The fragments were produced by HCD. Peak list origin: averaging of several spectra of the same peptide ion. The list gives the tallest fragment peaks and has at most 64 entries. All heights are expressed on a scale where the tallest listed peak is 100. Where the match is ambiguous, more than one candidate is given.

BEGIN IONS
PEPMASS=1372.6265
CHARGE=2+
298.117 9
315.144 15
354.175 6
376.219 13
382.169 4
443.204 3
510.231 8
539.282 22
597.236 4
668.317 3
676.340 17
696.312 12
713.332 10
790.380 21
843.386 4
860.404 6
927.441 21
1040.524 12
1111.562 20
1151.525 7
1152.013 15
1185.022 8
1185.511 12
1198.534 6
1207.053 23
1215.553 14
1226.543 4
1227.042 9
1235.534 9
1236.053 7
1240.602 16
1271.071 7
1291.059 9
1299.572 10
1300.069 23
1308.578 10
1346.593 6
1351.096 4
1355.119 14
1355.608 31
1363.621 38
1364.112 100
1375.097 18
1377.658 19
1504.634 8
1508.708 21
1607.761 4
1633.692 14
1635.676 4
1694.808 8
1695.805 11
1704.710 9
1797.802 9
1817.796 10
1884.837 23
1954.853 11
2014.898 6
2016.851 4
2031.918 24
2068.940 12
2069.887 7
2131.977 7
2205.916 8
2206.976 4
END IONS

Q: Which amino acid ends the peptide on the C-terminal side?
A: K (lysine).

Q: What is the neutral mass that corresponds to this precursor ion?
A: The expression (m/z − 1.00728) × 2 evaluates to 2743.238 Da.

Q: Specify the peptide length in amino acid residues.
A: Peptide length = 23 residues.

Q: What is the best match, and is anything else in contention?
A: WQQGNVFSCSVMHEALHNHYTQK (very strong, 99%)

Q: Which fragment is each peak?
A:
  298.117 b2-NH3
  315.144 b2
  376.219 y3
  443.204 b3
  539.282 y4
  597.236 b5-NH3
  676.340 y5
  696.312 b6-NH3
  713.332 b6
  790.380 y6
  843.386 b7-NH3
  860.404 b7
  927.441 y7
  1040.524 y8
  1111.562 y9
  1151.525 y20++
  1152.013 y20++ isotope
  1185.022 b20++
  1185.511 b20++ isotope
  1207.053 y21-NH3++
  1215.553 y21++
  1226.543 b21-H2O++
  1227.042 b21-NH3++
  1235.534 b21++
  1236.053 b21++ isotope
  1240.602 y10
  1271.071 y22-NH3++
  1291.059 b22-NH3++
  1299.572 b22++
  1300.069 b22++ isotope
  1363.621 p-H2O++
  1364.112 p-NH3++
  1377.658 y11
  1504.634 b13
  1508.708 y12
  1607.761 y13
  1633.692 b14
  1694.808 y14
  1695.805 y14 isotope
  1704.710 b15
  1797.802 y15
  1817.796 b16
  1884.837 y16
  1954.853 b17
  2014.898 y17-NH3
  2031.918 y17
  2068.940 b18

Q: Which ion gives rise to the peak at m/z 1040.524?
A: m/z 1040.524: y8, the last 8 residues (LHNHYTQK), charge 1+.